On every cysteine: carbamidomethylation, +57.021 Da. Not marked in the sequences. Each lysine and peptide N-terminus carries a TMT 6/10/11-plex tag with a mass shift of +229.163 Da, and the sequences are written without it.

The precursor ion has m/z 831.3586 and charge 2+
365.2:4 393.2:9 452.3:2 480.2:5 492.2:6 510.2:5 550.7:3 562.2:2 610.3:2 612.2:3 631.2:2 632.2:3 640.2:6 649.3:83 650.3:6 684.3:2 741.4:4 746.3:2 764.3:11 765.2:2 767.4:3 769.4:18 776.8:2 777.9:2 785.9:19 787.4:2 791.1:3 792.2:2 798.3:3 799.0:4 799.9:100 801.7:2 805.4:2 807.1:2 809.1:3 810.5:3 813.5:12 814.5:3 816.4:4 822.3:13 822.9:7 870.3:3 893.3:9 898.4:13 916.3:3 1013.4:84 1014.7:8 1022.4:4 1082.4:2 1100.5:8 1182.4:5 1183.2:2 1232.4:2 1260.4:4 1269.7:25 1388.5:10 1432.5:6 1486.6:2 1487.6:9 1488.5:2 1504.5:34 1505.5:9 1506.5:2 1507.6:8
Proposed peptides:
1) YSCEEDSCQVR: almost certain, 99%
Chemical formula: C63[13C]4H105N18[15N]O26S2
Error: +0.1 ppm
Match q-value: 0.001
Stretches of unproven order: none
Peaks accounted for: 562.2 is y4, 649.3 is y5, 764.3 is y6, 893.3 is y7, 1022.4 is y8, 1182.4 is y9, 393.2 is b1, 480.2 is b2, 640.2 is b3, 769.4 is b4, 898.4 is b5, 1013.4 is b6, 1100.5 is b7, 1260.4 is b8, 1388.5 is b9, 1487.6 is b10, 631.2 is y5-H2O, 632.2 is y5-NH3, 746.3 is y6-H2O, 1082.4 is b7-H2O, 365.2 is a1, 452.3 is a2, 612.2 is a3, 741.4 is a4, 870.3 is a5, 822.3 is precursor-H2O 2+, 650.3 is y5 M+1, 765.2 is y6 M+1, 1183.2 is y9 M+1, 1488.5 is b10 M+1

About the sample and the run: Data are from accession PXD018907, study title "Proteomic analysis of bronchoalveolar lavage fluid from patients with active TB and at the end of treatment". Material from Homo sapiens was analysed. Exploratory study of the host proteome in bronchoalveolar lavage fluid supernatant from tuberculosis patients, comparing active pretreatment TB cases with clinically cured patients at the end of standard 6-month therapy (one of whom later relapsed). All ten patient samples were multiplexed in a single TMT 10-plex set and fractionated into 10 fractions before LC-MS. BALF supernatant filtered, concentrated, albumin/IgG depleted, acetone precipitated, FASP trypsin digestion, TMT 10-plex labelling, pooled, C18 StageTip high-pH fractionation (10 fractions); nanoLC C18, Orbitrap Fusion Lumos, positive DDA SPS-MS3. Sample details: material: bronchoalveolar lavage fluid supernatant; mixed groups: active TB pretreatment and end of treatment in one TMT set; extract: albumin and IgG depleted, C18 StageTip fractionated peptides; fraction: fraction 1. Cleavage enzyme: trypsin. The instrument was Orbitrap Fusion Lumos, and the fragmentation method was CID. Fragments were measured at unit resolution, so match them within 0.5 m/z.